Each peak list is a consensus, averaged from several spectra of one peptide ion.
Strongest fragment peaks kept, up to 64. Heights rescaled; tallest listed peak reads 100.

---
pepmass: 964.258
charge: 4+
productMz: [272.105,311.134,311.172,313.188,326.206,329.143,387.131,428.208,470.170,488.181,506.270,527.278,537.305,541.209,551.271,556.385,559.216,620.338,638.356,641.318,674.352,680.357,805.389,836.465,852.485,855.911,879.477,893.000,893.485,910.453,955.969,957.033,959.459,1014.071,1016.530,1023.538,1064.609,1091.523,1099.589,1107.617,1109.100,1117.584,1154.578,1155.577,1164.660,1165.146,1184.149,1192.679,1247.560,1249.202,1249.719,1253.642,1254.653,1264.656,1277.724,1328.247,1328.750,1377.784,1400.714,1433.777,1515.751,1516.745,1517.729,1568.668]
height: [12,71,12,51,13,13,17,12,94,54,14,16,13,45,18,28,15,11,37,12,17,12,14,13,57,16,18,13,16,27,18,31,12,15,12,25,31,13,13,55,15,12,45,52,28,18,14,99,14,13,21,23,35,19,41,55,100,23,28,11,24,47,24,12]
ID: Q[-17.0265]SGMTAGDLQQVTGIGLSTLQNYEAGLRQPSIPAIKK [90%]
PTMs: cyclisation to pyroglutamate on Q1
Calculated mass: 3853.0044 Da
Share of listed intensity explained: 43%
Bond coverage: 12 of 36
Residues the ladder does not order: Q1-M4, G7-Q11, G16-L17, S18-L20, N22-I32, P33-K37
Ions assigned: y5 (556.385), y16^2 (893.000), y17^2 (957.033), y17^3 (638.356), y20^2 (1107.617), y22^2 (1192.679), y23^2 (1249.202), y24^2 (1277.724), y25^2 (1328.247), y26^2 (1377.784), b4 (387.131), b5 (488.181), b6 (559.216), y22-NH3^2 (1184.149), b5-H2O (470.170), b6-H2O (541.209), y23^2 M+1 (1249.719), y25^2 M+1 (1328.750)

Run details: Sampled organism(s): Escherichia coli. Note that fragmentation was by HCD.